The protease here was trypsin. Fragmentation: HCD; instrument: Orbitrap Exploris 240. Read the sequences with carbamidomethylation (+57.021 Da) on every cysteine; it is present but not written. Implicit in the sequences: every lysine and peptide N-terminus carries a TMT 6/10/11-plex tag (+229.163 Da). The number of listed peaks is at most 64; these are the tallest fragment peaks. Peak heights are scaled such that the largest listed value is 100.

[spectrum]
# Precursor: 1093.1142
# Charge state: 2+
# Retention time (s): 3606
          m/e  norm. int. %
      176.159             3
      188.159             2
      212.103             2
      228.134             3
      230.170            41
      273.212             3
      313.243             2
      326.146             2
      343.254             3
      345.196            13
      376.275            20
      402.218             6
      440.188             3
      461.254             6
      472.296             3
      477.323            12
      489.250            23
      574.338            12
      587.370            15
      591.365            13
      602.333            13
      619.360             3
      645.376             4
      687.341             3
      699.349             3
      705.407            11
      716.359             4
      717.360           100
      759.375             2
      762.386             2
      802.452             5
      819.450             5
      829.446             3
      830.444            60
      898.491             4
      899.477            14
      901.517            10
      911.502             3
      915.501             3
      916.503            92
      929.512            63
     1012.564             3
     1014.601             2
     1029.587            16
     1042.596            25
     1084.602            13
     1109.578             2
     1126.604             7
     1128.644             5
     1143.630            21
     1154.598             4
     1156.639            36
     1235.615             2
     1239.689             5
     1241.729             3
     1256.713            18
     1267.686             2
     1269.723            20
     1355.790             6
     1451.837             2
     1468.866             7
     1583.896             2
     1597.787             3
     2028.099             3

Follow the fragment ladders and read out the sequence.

Precursor m/z 1093.1142, charge 2+, neutral mass 2184.214 Da.

y series | from C-terminus | start H2O + H+ (19.018):
y1 376.275: +357.257 = K(+229.16)
y2 477.323: +101.048 = T
y3 591.365: +114.042 = N
y4 705.407: +114.042 = N
y5 819.450: +114.043 = N
y6 916.503: +97.053 = P
y7 1029.587: +113.084 = L/I
y8 1143.630: +114.043 = N
y9 1256.713: +113.083 = L/I
y10 1355.790: +99.077 = V
y11 1468.866: +113.076 = L/I
y12 1583.896: +115.030 = D
Interval from the last y ion to the full peptide (MH+): 601.33 = tentatively W + W, after taking off the terminal +229.16

b series, N-terminal end first, starting from the mass of a proton (1.007):
b1 345.196: +344.189 = D with the terminal +229.16
b2 402.218: +57.022 = G
b3 489.250: +87.032 = S
b4 602.333: +113.083 = L/I
b5 717.360: +115.027 = D
b6 830.444: +113.084 = L/I
b7 929.512: +99.068 = V
b8 1042.596: +113.084 = L/I
b9 1156.639: +114.043 = N
b10 1269.723: +113.084 = L/I

We match the spectrum to DGSIDLVINLPNNNTK, calculated mass 2184.216 Da. The masses do not tell L from I, so that choice is not read from the ladders.

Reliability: 99%
What each peak is:
212.10,int PN
228.13,int IN
230.17,tag ion
326.15,int PNN
345.20,b1
376.28,y1
402.22,b2
440.19,int PNNN
461.25,a3
477.32,y2
489.25,b3
574.34,y3-NH3
591.37,y3
602.33,b4
699.35,b5-H2O
705.41,y4
717.36,b5
802.45,a6
819.45,y5
830.44,b6
898.49,y6-H2O
899.48,y6-NH3
901.52,a7
911.50,b7-H2O
916.50,y6
929.51,b7
1012.56,y7-NH3
1014.60,a8
1029.59,y7
1042.60,b8
1084.60,precursor-NH3++
1126.60,y8-NH3
1128.64,a9
1143.63,y8
1156.64,b9
1239.69,y9-NH3
1241.73,a10
1256.71,y9
1269.72,b10
1355.79,y10
1451.84,y11-NH3
1468.87,y11
1583.90,y12